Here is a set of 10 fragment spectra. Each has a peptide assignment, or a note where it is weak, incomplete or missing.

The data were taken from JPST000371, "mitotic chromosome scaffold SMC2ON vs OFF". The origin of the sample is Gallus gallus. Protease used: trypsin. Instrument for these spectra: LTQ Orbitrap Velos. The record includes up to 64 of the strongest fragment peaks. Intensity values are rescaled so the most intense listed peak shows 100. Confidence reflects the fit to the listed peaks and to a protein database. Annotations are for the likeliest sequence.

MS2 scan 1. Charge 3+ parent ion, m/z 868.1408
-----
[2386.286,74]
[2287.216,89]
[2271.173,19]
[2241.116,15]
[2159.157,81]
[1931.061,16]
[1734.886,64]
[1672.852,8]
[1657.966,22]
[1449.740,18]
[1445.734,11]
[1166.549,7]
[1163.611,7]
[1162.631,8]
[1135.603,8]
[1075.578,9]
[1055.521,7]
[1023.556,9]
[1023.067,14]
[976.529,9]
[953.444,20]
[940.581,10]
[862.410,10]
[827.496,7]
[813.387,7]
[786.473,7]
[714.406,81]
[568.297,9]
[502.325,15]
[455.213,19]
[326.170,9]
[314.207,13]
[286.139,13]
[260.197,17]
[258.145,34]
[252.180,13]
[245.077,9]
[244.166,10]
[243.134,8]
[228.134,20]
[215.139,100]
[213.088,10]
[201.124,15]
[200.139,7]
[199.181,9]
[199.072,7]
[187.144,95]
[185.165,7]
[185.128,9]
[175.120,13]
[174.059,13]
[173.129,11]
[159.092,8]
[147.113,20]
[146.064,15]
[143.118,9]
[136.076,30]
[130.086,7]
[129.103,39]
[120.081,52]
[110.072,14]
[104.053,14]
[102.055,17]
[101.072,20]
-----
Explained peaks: 147.113 -> y(1) +K; 260.197 -> y(2) +L; 502.325 -> y(4) +IE; 714.406 -> y(6) +PD; 827.496 -> y(7) +I; 940.581 -> y(8) +L; 1657.966 -> y(14); 1931.061 -> y(16) +C[Carbamidomethyl]L; 1023.067 -> y(17)²⁺ +N; 2159.157 -> y(18) +N; 2287.216 -> y(19) +Q; 2386.286 -> y(20) +V; 215.139 -> b(2) +TL; 314.207 -> b(3) +V; 129.103 -> y(1)-H2O; 130.086 -> y(1)-NH3; 1135.603 -> y(19)-NH3²⁺; 187.144 -> a(2); 173.129 -> internal LS-CO; 200.139 -> internal VQ-CO; 201.124 -> internal LS; 213.088 -> internal PD; 228.134 -> internal VQ; 243.134 -> internal IE; 326.170 -> internal IPD; 455.213 -> internal PDIE; 568.297 -> internal PDIEL; 101.072 -> immonium Q; 102.055 -> immonium E; 136.076 -> immonium Y
Best match: TLVQNNC[Carbamidomethyl]LSRPTIYLIPDIELK selected as M+2 [40%]; alternatively TLVQN[Deamidated]NC[Carbamidomethyl]LSRPTIYLIPDIELK selected as M+1 [25%]; alternatively TLVQNN[Deamidated]C[Carbamidomethyl]LSRPTIYLIPDIELK selected as M+1 [25%]; alternatively TLVQ[Deamidated]NNC[Carbamidomethyl]LSRPTIYLIPDIELK selected as M+1 [5%]
Measured neutral mass: 2601.401 Da (M+2 peak)

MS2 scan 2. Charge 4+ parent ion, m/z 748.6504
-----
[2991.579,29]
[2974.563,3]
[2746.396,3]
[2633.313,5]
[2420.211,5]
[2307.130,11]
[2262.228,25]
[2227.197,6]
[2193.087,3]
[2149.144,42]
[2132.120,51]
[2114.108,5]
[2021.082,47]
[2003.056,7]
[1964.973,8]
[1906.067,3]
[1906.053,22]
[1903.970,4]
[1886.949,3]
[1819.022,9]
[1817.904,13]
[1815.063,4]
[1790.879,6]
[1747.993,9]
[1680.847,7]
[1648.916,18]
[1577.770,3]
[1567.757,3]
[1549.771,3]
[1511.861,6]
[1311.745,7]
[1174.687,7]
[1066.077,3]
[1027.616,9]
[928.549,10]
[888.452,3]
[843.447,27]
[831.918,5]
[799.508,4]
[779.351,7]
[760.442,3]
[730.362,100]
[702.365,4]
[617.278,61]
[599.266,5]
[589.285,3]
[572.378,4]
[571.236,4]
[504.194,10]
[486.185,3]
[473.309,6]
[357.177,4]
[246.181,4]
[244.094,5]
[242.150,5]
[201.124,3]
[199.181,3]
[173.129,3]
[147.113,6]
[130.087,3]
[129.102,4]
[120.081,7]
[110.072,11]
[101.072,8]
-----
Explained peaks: 147.113 -> y(1) +K; 246.181 -> y(2) +V; 473.309 -> y(4) +NL; 572.378 -> y(5) +V; 799.508 -> y(7) +NL; 928.549 -> y(8) +E; 1027.616 -> y(9) +V; 1174.687 -> y(10) +F; 1311.745 -> y(11) +H; 1511.861 -> y(13) +SL; 1648.916 -> y(14) +H; 1747.993 -> y(15) +V; 1819.022 -> y(16) +A; 1906.053 -> y(17) +S; 2021.082 -> y(18) +D; 2149.144 -> y(19) +Q; 2262.228 -> y(20) +I; 504.194 -> b(5); 617.278 -> b(6) +L; 730.362 -> b(7) +L; 843.447 -> b(8) +I; 1567.757 -> b(15); 1680.847 -> b(16) +L; 1817.904 -> b(17) +H; 1964.973 -> b(18) +F; 2193.087 -> b(20) +VE; 2307.130 -> b(21) +N; 2420.211 -> b(22) +L; 2633.313 -> b(24) +VN; 2746.396 -> b(25) +L; 129.102 -> y(1)-H2O; 130.087 -> y(1)-NH3; 2003.056 -> y(18)-H2O; 2132.120 -> y(19)-NH3; 1066.077 -> y(19)-H2O²⁺; 486.185 -> b(5)-H2O; 599.266 -> b(6)-H2O; 831.918 -> b(16)-H2O²⁺; 589.285 -> a(6); 702.365 -> a(7); 2991.579 -> precursor; 173.129 -> internal SL-CO; 201.124 -> internal SL; 242.150 -> internal IQ; 244.094 -> internal QD; 357.177 -> internal IQD; 101.072 -> immonium Q; 110.072 -> immonium H; 120.081 -> immonium F
Best match: M[Oxidation]AAMT[Dehydrated]LLIQDSAVHSLHFVENLVNLVK [30%]; alternatively M[Oxidation]AAMT[Dehydrated]LLIQDSAVHSLHFVENLVNIVK [30%]; alternatively MAAM[Oxidation]T[Dehydrated]LLIQDSAVHSLHFVENLVNLVK [30%]
Measured neutral mass: 2990.572 Da

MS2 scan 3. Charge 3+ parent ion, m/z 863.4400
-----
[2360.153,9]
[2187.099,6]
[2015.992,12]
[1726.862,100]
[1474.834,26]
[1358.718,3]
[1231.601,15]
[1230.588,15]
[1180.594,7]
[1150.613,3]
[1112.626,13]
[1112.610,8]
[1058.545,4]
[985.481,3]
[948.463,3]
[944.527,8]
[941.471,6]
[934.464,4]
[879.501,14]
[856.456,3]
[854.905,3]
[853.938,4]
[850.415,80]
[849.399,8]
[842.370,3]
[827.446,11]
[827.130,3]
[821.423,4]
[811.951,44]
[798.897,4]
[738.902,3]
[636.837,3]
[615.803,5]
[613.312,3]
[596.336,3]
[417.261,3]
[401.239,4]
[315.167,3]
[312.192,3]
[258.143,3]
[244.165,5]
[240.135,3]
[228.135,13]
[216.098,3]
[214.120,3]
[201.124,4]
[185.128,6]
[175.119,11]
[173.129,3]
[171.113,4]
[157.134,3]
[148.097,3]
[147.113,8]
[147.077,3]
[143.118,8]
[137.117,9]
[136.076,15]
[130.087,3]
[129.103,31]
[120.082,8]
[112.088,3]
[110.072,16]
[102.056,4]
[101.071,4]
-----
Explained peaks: 147.113 -> y(1) +K; 849.399 -> y(8); 948.463 -> y(9) +V; 1230.588 -> y(12) +PAN; 615.803 -> y(12)²⁺; 1058.545 -> y(20)²⁺; 2187.099 -> y(21) +A; 228.135 -> b(2) +IN; 315.167 -> b(3) +S; 1358.718 -> b(13); 129.103 -> y(1)-H2O; 130.087 -> y(1)-NH3; 102.056 -> immonium E; 1231.601 -> y(12) 13C
Best match: INSSAVTVDKLTQ[Deamidated]PANVTNVSEGDK [80%]
Measured neutral mass: 2587.298 Da

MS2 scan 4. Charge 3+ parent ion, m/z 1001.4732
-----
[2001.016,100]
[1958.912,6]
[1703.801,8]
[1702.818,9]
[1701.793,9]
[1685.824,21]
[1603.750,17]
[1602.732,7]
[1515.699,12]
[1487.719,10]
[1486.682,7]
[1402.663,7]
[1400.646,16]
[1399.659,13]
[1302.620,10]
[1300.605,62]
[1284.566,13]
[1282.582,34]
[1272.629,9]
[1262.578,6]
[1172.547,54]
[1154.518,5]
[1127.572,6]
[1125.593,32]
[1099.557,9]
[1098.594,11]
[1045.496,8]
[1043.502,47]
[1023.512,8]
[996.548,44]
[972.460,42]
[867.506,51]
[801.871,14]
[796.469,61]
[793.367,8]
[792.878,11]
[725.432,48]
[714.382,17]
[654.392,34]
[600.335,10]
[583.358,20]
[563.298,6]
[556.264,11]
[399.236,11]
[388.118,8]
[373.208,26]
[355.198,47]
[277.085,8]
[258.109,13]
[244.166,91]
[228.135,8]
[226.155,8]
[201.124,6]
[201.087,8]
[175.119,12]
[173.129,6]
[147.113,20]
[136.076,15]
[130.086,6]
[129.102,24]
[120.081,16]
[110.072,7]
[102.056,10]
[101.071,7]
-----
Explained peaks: 147.113 -> y(1) +K; 244.166 -> y(2) +P; 373.208 -> y(3) +E; 600.335 -> y(5) +NI; 714.382 -> y(6) +N; 972.460 -> y(8) +EE; 1043.502 -> y(9) +A; 1172.547 -> y(10) +E; 1300.605 -> y(11) +Q; 1399.659 -> y(12) +V; 1486.682 -> y(13) +S; 399.236 -> b(3) +RLE; 583.358 -> b(5) +AL; 654.392 -> b(6) +A; 725.432 -> b(7) +A; 796.469 -> b(8) +A; 867.506 -> b(9) +A; 996.548 -> b(10) +E; 1125.593 -> b(11) +E; 563.298 -> b(11)²⁺; 1272.629 -> b(12) +M[Oxidation]; 1515.699 -> b(14) +EN; 1602.732 -> b(15) +S; 801.871 -> b(15)²⁺; 1701.793 -> b(16) +V; 1958.912 -> b(18) +QE; 129.102 -> y(1)-H2O; 130.086 -> y(1)-NH3; 226.155 -> y(2)-H2O; 355.198 -> y(3)-H2O; 1154.518 -> y(10)-H2O; 1282.582 -> y(11)-H2O; 792.878 -> b(15)-H2O²⁺; 793.367 -> b(15)-NH3²⁺; 1487.719 -> a(14); 201.087 -> internal EA; 228.135 -> internal VQ; 258.109 -> internal QE; 277.085 -> internal EM[Oxidation]; 101.071 -> immonium Q; 102.056 -> immonium E
Best match: RLEALAAAAEEM[Oxidation]ENSVQEAEENNIEPK selected as M+1 [99%]
Formula: C123H201N35O50S
Monoisotopic mass: 3000.3982 Da
Cleavages seen: 20 of 26
Measured neutral mass: 3001.398 Da (M+1 peak)

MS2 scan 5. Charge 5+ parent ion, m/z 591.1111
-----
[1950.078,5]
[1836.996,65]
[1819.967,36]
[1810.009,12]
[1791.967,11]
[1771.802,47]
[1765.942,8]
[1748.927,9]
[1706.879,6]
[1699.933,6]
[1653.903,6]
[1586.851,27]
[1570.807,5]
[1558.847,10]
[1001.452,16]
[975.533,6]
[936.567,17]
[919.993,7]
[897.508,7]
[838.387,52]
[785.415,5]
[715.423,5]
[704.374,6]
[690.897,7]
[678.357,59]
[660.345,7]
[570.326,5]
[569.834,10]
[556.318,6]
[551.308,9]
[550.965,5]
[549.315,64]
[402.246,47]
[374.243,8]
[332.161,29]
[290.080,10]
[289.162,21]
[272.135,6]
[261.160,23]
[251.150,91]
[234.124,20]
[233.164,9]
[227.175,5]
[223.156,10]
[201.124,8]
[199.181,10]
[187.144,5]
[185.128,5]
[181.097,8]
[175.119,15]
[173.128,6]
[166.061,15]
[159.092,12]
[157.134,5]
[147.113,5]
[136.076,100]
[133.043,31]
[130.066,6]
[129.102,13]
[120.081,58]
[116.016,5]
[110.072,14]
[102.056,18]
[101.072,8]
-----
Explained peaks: 175.119 -> y(1) +R; 289.162 -> y(2) +N; 402.246 -> y(3) +I; 549.315 -> y(4) +F; 678.357 -> y(5) +E; 838.387 -> y(6) +C[Carbamidomethyl]; 1001.452 -> y(7) +Y; 251.150 -> b(2) +LH; 551.308 -> b(14)³⁺; 1836.996 -> b(16) +NA; 1950.078 -> b(17) +L; 272.135 -> y(2)-NH3; 660.345 -> y(5)-H2O; 704.374 -> b(12)-H2O²⁺; 1748.927 -> b(15)-NH3; 1819.967 -> b(16)-NH3; 223.156 -> a(2); 157.134 -> internal AL-CO; 185.128 -> internal AL; 199.181 -> internal LL-CO; 227.175 -> internal LL; 233.164 -> internal FI-CO; 261.160 -> internal FI; 290.080 -> internal C[Carbamidomethyl]E; 101.072 -> immonium Q; 102.056 -> immonium E; 110.072 -> immonium H; 120.081 -> immonium F; 133.043 -> immonium C(cam); 136.076 -> immonium Y
Best match: LHPLQEHVVKEDLLNALYC[Carbamidomethyl]EFINR selected as M+1 [90%]
Formula: C133H208N36O38S
Monoisotopic mass: 2949.5171 Da
Cleavages seen: 10 of 23
Measured neutral mass: 2950.519 Da (M+1 peak)

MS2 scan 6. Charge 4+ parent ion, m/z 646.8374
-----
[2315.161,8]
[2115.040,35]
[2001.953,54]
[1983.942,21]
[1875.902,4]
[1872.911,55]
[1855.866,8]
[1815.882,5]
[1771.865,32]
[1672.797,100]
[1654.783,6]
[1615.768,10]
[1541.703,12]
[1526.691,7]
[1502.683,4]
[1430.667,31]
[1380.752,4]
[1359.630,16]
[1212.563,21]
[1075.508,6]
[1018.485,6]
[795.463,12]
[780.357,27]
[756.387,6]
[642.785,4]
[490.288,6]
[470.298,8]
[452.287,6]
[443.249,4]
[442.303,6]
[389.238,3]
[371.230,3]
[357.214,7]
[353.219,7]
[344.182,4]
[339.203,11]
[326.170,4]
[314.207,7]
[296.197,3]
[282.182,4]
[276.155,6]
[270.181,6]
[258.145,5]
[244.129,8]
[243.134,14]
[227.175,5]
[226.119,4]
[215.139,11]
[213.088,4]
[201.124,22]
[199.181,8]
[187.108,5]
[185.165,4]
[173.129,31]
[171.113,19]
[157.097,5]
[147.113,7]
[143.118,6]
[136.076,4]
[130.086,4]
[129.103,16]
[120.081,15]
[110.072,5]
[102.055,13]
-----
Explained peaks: 147.113 -> y(1) +K; 276.155 -> y(2) +E; 389.238 -> y(3) +L; 490.288 -> y(4) +T; 756.387 -> y(6) +HE; 1018.485 -> y(8) +FD; 1212.563 -> y(9) +H[Carbamidomethyl]; 1359.630 -> y(10) +F; 1430.667 -> y(11) +A; 780.357 -> y(12)²⁺ +E; 1672.797 -> y(13) +L; 1771.865 -> y(14) +V; 1872.911 -> y(15) +T; 2001.953 -> y(16) +E; 2115.040 -> y(17) +L; 2315.161 -> y(19) +SL; 171.113 -> b(2) +LG; 270.181 -> b(3) +V; 357.214 -> b(4) +S; 470.298 -> b(5) +L; 129.103 -> y(1)-H2O; 130.086 -> y(1)-NH3; 258.145 -> y(2)-H2O; 371.230 -> y(3)-H2O; 1541.703 -> y(12)-H2O; 1654.783 -> y(13)-H2O; 1983.942 -> y(16)-H2O; 339.203 -> b(4)-H2O; 452.287 -> b(5)-H2O; 795.463 -> b(8)-H2O; 143.118 -> a(2); 442.303 -> a(5); 157.097 -> internal GV; 173.129 -> internal SL-CO; 187.108 -> internal VS; 199.181 -> internal LL-CO; 201.124 -> internal SL; 215.139 -> internal TL; 226.119 -> internal GVS-H2O; 227.175 -> internal LL; 243.134 -> internal LE; 244.129 -> internal GVS; 296.197 -> internal SLL-H2O; 314.207 -> internal SLL; 326.170 -> internal LET-H2O; 344.182 -> internal LET; 443.249 -> internal SLLE; 102.055 -> immonium E; 110.072 -> immonium H; 120.081 -> immonium F
Best match: LGVSLLETVLEAFH[Carbamidomethyl]FDHETLEK [55%]; alternatively LGVSLLETVLEAFHFD[Carbamidomethyl]HETLEK [15%]
Measured neutral mass: 2583.320 Da

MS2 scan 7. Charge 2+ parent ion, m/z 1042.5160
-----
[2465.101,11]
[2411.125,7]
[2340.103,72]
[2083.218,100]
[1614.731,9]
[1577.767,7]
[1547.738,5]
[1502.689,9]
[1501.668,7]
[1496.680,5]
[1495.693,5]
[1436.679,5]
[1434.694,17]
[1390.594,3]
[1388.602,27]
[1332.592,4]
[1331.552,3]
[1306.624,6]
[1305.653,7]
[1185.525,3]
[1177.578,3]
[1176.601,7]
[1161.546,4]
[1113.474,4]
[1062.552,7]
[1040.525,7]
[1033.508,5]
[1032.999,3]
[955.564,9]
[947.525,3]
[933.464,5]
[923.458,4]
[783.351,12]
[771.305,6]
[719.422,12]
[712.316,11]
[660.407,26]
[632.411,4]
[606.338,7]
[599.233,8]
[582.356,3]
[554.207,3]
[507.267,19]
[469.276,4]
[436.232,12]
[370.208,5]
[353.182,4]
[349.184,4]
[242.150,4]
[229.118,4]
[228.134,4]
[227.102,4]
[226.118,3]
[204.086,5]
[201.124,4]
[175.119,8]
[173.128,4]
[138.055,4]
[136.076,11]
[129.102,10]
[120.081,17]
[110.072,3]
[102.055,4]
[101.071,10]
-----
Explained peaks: 175.119 -> y(1) +R; 349.184 -> y(3) +SS; 1113.474 -> y(9); 1331.552 -> y(11) +FA; 1388.602 -> y(12) +G; 1501.668 -> y(13) +L; 242.150 -> b(2) +QL; 370.208 -> b(3) +Q; 469.276 -> b(4) +V; 582.356 -> b(5) +L; 353.182 -> b(3)-NH3; 101.071 -> a(1); 1032.999 -> precursor-H2O²⁺; 1033.508 -> precursor-NH3²⁺; 102.055 -> immonium E; 120.081 -> immonium F; 136.076 -> immonium Y
Best match: QLQVLLGFAEEDIYDSSR selected as M+1 [85%]; alternatively LQQVLLGFAEEDIYDSSR selected as M+1 [5%]
Formula: C92H143N23O32
Monoisotopic mass: 2082.0269 Da
Cleavages seen: 9 of 17
Measured neutral mass: 2083.017 Da (M+1 peak)

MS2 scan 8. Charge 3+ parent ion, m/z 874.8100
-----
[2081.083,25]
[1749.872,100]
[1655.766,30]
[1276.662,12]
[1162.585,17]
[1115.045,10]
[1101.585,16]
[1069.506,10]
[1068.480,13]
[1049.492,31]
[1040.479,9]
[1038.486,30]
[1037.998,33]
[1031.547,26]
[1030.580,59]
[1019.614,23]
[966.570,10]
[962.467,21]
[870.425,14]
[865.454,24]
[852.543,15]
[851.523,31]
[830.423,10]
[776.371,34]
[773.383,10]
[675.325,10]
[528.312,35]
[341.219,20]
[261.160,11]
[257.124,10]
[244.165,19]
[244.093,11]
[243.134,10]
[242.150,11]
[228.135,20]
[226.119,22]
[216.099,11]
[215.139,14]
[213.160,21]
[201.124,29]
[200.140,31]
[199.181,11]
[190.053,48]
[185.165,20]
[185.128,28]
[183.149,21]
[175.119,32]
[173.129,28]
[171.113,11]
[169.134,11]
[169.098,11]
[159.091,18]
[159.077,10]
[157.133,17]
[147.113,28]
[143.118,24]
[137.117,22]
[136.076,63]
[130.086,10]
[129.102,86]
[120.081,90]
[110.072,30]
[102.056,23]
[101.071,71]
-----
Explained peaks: 675.325 -> y(6); 776.371 -> y(7) +T; 962.467 -> y(9) +SV; 1049.492 -> y(10) +S; 1162.585 -> y(11) +L; 213.160 -> b(2) +VL; 341.219 -> b(3) +Q; 137.117 -> y(1)-H2O; 185.165 -> a(2); 101.071 -> immonium Q; 120.081 -> immonium F
Best match: VLQNSPAFSK[Label:13C(6)15N(2)]PALVLSSVTSQGM[Oxidation]TK[Label:13C(6)15N(2)] [90%]
Formula: C102[13C]12H192N26[15N]4O37S
Monoisotopic mass: 2621.4069 Da
Cleavages seen: 7 of 24
Measured neutral mass: 2621.408 Da

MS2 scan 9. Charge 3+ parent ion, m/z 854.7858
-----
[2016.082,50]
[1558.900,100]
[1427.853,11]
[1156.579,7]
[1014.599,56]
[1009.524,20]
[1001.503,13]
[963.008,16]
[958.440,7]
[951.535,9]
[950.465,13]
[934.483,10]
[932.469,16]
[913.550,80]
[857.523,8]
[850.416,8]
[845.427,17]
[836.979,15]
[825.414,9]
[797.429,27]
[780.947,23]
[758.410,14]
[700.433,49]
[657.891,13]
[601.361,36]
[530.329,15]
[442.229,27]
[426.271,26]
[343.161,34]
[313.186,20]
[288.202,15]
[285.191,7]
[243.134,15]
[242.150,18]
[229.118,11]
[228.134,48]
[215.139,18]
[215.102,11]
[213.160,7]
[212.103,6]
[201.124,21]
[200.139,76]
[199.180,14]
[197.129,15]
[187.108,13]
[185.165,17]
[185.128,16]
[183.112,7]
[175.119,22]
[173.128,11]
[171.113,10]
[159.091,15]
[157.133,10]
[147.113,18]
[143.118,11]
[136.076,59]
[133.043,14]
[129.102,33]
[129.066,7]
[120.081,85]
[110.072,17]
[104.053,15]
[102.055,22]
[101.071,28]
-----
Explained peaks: 175.119 -> y(1) +R; 288.202 -> y(2) +L; 530.329 -> y(4) +EI; 601.361 -> y(5) +A; 700.433 -> y(6) +V; 913.550 -> y(9) +GGV; 1014.599 -> y(10) +T; 171.113 -> b(2) +IG; 242.150 -> b(3) +A; 313.186 -> b(4) +A; 426.271 -> b(5) +I; 143.118 -> a(2); 285.191 -> a(4); 101.071 -> immonium Q; 102.055 -> immonium E; 133.043 -> immonium C(cam); 136.076 -> immonium Y
Best match: IGAAILEELGYQC[Carbamidomethyl]QTGGVVAEILR selected as M+2 [90%]; alternatively IGAAILEELGYQ[Deamidated]C[Carbamidomethyl]QTGGVVAEILR selected as M+1 [5%]
Formula: C112H186N30O36S
Monoisotopic mass: 2559.3367 Da
Cleavages seen: 11 of 23
Measured neutral mass: 2561.336 Da (M+2 peak)

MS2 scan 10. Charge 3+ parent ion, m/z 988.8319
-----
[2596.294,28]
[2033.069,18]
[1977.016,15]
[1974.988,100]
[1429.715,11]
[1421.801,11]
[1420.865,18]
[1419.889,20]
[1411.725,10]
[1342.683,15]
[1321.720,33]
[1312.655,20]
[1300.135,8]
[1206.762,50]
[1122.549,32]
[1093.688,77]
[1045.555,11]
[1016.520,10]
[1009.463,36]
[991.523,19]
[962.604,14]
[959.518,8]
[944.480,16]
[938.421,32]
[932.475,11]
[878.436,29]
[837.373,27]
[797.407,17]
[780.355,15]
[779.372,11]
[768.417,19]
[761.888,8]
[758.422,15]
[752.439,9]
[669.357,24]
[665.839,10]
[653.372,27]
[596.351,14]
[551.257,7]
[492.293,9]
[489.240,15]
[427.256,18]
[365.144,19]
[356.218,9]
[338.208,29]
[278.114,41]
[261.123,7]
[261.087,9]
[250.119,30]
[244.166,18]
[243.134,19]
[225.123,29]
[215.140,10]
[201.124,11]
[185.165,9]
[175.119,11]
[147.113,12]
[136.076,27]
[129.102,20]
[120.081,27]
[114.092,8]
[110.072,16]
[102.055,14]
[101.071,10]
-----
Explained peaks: 147.113 -> y(1) +K; 780.355 -> y(7); 837.373 -> y(8) +G; 938.421 -> y(9) +T; 1009.463 -> y(10) +A; 1122.549 -> y(11) +L; 492.293 -> b(5); 991.523 -> b(10); 129.102 -> y(1)-H2O; 761.888 -> b(15)-H2O²⁺; 110.072 -> immonium H; 120.081 -> immonium F
Best match: AVHIAPVATMVFDSTSTLLATGGC[Carbamidomethyl]DSTIK selected as M+1 [90%]
Formula: C128H211N33O43S2
Monoisotopic mass: 2962.4780 Da
Cleavages seen: 8 of 28
Measured neutral mass: 2963.474 Da (M+1 peak)